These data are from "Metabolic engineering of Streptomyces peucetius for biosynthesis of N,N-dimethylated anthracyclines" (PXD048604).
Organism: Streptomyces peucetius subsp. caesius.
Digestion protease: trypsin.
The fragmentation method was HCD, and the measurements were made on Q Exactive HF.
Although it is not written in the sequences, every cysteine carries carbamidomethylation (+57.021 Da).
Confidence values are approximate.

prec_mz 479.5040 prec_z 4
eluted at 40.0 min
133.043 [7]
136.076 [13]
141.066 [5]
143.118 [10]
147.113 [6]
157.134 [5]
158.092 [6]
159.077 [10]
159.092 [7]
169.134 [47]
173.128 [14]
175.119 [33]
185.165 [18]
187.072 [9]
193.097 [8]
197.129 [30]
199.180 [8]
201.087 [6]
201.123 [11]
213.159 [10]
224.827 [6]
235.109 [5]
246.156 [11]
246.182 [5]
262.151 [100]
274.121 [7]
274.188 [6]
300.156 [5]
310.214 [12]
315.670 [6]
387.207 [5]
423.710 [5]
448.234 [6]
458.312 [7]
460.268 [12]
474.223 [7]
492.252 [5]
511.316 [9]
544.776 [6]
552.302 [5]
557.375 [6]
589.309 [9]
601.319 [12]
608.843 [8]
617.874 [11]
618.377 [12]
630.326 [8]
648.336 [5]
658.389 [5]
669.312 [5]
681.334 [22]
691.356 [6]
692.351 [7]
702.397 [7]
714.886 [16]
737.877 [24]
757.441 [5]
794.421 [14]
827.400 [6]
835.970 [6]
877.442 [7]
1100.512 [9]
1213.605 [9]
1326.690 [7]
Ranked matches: {"MPVILCINKTDRPDSR": 0.99}
Modifications: only the fixed ones
Calculated monoisotopic mass: 1913.9815 Da
Bond coverage: 9 of 15
Source protein: Large ribosomal subunit assembly factor BipA (typA, A0ABY6IB10)
Residues: 131-146
Measured neutral mass: 1913.987 Da
Order not shown by the fragments: M1-V3, N8-K9, T10-D11, R12-D14
Fragment matches: immonium C(cam) at 133.043 | y1-NH3 at 158.092 | y1 at 175.119 | y2 at 262.151 | int. PVI at 310.214 | y5++ at 315.670 | int. ILC at 387.207 | y7++ at 423.710 | y12+++ at 492.252 | y9++ at 544.776 | y10++ at 601.319 | y5 at 630.326 | y11++ at 681.334 | y12++ at 737.877 | y13++ at 794.421